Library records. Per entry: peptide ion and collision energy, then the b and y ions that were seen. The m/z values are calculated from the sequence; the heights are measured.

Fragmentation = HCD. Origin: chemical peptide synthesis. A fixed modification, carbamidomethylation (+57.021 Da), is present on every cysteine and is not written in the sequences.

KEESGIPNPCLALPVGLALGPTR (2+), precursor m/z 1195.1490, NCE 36
175.119 4 y1
258.145 17 b2
373.219 4 y3
387.187 23 b3
430.241 16 y4
474.219 7 b4
531.241 17 b5
543.325 8 y5
614.362 12 y6
644.325 57 b6
727.446 4 y7
741.378 3 b7
767.942 3 y15^2
784.468 14 y8
855.421 10 b8
883.536 3 y9
980.589 100 y10
1093.673 26 y11
1164.710 31 y12
1277.794 13 y13
1296.625 2 b12
1409.709 3 b13
1437.825 7 y14
1534.877 52 y15
1648.920 5 y16
1745.973 97 y17
1859.057 2 y18
1916.079 2 y19

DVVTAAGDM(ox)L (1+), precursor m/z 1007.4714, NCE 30
215.103 76 b2
279.137 74 y2
314.171 55 b3
394.164 31 y3
415.219 42 b4
451.186 30 y4
486.256 30 b5
522.223 100 y5
557.293 39 b6
593.260 42 y6
614.314 7 b7
694.308 31 y7
729.341 19 b8

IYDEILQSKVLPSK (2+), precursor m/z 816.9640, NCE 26
147.113 7 y1
234.145 5 y2
277.155 9 b2
331.198 100 y3
392.182 11 b3
444.282 22 y4
500.314 2 y9^2
521.224 29 b4
543.350 6 y5
556.856 4 y10^2
595.327 1 b10^2
621.377 12 y11^2
634.308 21 b5
671.445 5 y6
678.890 25 y12^2
747.392 8 b6
758.477 21 y7
760.422 23 y13^2
875.451 7 b7
886.536 27 y8
962.483 4 b8
999.620 40 y9
1090.578 3 b9
1112.704 13 y10
1189.646 17 b10
1241.746 4 y11
1302.730 42 b11
1356.773 13 y12
1486.815 1 b13

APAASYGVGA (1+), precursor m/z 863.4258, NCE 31
147.076 6 y2
169.097 37 b2
240.134 100 b3
246.145 6 y3
303.166 6 y4
311.171 39 b4
398.203 28 b5
466.230 11 y5
553.262 3 y6
561.267 15 b6
618.288 39 b7
624.299 2 y7
717.357 25 b8
774.378 7 b9
792.389 8 y9